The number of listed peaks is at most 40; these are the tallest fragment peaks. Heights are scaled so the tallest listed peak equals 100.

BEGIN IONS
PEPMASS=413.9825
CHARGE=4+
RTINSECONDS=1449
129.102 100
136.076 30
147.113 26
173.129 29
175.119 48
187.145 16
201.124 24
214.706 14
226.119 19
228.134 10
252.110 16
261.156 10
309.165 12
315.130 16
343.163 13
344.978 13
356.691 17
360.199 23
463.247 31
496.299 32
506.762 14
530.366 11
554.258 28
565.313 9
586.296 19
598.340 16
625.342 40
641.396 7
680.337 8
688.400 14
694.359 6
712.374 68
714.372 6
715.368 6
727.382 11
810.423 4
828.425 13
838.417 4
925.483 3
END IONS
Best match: KITIGQSPTEKGHTR, highly likely, 90%
Modifications: none; Calculated monoisotopic mass: 1651.9006 Da; Explained intensity: 20%; Source protein: C-1-tetrahydrofolate synthase, cytoplasmic (Mthfd1, Q922D8); Order not shown by the fragments: K1-Q6, K11-T14
Annotation: 175.119 -> y1, 598.340 -> y5, 727.382 -> y6, 828.425 -> y7, 925.483 -> y8, 463.247 -> y8^2+, 309.165 -> y8^3+, 506.762 -> y9^2+, 641.396 -> b6, 810.423 -> y7-18

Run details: The specimen is from Mus musculus. Enzyme: trypsin. Instrument and fragmentation method: Q Exactive HF-X, HCD.